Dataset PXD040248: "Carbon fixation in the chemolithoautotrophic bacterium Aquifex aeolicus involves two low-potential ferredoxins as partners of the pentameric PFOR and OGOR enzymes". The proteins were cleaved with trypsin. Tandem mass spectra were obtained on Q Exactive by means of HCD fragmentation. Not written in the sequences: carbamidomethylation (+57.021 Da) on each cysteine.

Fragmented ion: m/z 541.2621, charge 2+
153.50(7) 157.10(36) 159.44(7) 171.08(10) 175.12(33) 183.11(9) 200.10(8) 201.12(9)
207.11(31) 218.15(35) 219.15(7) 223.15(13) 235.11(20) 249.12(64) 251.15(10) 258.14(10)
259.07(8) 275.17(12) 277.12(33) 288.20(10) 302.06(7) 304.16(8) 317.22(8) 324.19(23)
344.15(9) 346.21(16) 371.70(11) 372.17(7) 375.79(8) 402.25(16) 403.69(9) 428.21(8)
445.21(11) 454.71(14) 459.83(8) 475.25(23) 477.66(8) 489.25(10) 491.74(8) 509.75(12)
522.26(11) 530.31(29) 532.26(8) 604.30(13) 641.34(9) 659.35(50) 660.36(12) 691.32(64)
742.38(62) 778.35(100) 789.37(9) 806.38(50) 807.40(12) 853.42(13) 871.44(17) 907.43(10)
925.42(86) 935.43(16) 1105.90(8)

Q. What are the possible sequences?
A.
  GVFSSEEAQK (confidence 99%)

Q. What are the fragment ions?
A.
275.17: y2
346.21: y3
475.25: y4
604.30: y5
691.32: y6
778.35: y7
925.42: y8
157.10: b2
304.16: b3
258.14: y2-NH3
907.43: y8-H2O
532.26: precursor-H2O^2+

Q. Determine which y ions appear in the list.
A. y2, y3, y4, y5, y6, y7 and y8.

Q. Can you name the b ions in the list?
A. b2 and b3.